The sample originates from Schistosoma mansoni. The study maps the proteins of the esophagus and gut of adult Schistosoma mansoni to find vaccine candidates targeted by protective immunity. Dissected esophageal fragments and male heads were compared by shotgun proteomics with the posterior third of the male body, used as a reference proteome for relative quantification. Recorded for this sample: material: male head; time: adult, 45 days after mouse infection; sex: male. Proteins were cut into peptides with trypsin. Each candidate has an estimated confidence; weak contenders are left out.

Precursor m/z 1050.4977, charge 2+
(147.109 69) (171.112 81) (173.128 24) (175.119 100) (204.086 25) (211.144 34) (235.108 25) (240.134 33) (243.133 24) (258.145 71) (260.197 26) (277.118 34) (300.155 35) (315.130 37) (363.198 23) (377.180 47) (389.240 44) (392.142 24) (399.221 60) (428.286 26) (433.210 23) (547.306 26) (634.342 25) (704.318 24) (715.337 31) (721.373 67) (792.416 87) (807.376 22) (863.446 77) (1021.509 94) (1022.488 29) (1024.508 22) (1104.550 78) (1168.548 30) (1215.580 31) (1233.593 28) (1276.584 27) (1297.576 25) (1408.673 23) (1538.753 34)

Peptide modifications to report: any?
Yes, the peptide has oxidation on M9.

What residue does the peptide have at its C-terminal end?
Lysine, i.e. K.

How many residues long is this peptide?
20 amino acid residues.

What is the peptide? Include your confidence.
VALDFEQEM(+15.99)GTAASSSALEK (99%)

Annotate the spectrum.
171.112,b2
243.133,int. LE
258.145,y2-H2O
277.118,int. FE
300.155,int. ALD
389.240,y3
392.142,int. DFE
399.221,b4
547.306,y5
634.342,y6
704.318,y14-H2O++
721.373,y7
792.416,y8
863.446,y9
1021.509,y11
1104.550,y12-CH4SO
1168.548,y12
1233.593,y13-CH4SO
1297.576,y13